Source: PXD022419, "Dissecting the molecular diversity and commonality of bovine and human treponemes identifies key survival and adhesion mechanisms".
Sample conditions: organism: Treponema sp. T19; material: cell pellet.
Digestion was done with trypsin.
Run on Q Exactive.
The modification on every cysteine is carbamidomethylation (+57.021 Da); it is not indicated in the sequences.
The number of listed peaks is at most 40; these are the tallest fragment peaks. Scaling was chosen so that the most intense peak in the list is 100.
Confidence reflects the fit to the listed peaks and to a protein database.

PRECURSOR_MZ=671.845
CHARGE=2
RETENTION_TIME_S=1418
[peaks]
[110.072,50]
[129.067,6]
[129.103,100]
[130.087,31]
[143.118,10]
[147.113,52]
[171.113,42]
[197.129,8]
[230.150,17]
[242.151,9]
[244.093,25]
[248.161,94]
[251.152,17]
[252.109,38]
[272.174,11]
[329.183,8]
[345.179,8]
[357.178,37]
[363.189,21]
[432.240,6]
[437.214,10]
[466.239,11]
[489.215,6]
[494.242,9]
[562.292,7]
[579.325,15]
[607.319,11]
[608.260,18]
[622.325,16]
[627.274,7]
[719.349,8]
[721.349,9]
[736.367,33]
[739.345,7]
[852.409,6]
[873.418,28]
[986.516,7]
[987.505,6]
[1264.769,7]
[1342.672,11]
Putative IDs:
  LGADLHNMKDTK (firm, 99%)
PTMs: none; Chemical formula: C56H95N17O19S; Explained intensity: 86%; Backbone bonds with an ion: 10 of 11; Precursor neutral mass: 1341.675 Da; Residues the ladder does not order: L1-G2
Peak labels: 129.103 y1-H2O; 248.161 y2; 147.113 y1; 110.072 imm(H); 171.113 b2; 252.109 int. HN; 357.178 b4; 736.367 y6; 130.087 y1-NH3; 873.418 y7; 244.093 int. GAD; 363.189 y3; 251.152 int. LH; 230.150 y2-H2O; 622.325 y5; 579.325 a6; 607.319 b6; 437.214 y7++; 143.118 a2; 242.151 b3; 329.183 a4; 719.349 y6-NH3; 345.179 y3-H2O; 986.516 y8; 129.067 int. GA; 852.409 b8; 489.215 int. NMKD